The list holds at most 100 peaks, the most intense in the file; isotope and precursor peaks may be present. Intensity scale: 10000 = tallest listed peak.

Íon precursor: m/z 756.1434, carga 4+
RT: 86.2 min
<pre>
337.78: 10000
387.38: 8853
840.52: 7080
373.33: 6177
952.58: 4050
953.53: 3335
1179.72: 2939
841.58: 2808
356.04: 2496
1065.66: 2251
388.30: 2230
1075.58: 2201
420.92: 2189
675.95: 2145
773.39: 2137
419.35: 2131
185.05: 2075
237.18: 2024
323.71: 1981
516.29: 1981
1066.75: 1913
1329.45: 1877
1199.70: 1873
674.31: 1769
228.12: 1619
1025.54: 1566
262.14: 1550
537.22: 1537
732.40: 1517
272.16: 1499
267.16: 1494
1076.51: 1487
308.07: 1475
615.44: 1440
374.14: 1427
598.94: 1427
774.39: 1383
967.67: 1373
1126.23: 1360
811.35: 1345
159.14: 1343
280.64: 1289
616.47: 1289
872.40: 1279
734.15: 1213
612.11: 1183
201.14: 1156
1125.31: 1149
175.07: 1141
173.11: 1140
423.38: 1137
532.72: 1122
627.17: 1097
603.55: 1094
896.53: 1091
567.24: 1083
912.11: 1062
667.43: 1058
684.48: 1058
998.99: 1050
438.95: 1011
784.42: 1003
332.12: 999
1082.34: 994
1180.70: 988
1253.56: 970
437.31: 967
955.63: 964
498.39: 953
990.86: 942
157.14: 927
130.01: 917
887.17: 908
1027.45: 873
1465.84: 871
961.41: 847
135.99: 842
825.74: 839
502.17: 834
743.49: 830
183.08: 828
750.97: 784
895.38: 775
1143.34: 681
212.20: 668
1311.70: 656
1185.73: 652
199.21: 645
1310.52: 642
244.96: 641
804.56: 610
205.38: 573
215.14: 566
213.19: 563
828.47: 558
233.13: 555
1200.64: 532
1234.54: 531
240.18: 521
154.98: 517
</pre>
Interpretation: HVHWNVVGPNFIGVHEMIDPQVELVR
Reliability: high
Other candidates: n/a
Calculated mass: 3020.5443 Da
Explained intensity: 40%
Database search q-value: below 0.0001
Protein: DNA protection during starvation protein (dps, A0R692)
Protein positions: 37-62
Measured neutral mass: 3020.544 Da
Annotated peaks:
ion	m/z
y1-H2O+	157.14
immonium W	159.14
y1+	175.07
b2+	237.18
b4++	280.64
b5++	337.78
y3+	387.38
y3+ isotope	388.30
y7++	420.92
y4+	516.29
y5+	615.44
b5+	674.31
y6+	743.49
b6+	773.39
b6+ isotope	774.39
y14++	811.35
y7+	840.52
y7+ isotope	841.58
b7+	872.40
b16++	912.11
y8+	955.63
y19++	1075.58
y20++	1125.31
y10+	1199.70
y10+ isotope	1200.64
b22++	1253.56
y11-NH3+	1311.70
y12+	1465.84

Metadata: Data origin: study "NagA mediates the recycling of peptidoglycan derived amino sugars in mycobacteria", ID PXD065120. The origin of the sample is Mycolicibacterium smegmatis. Proteins were digested with trypsin. Mass spectrometer: Orbitrap Fusion. Fragment m/z values are accurate only to about 0.5.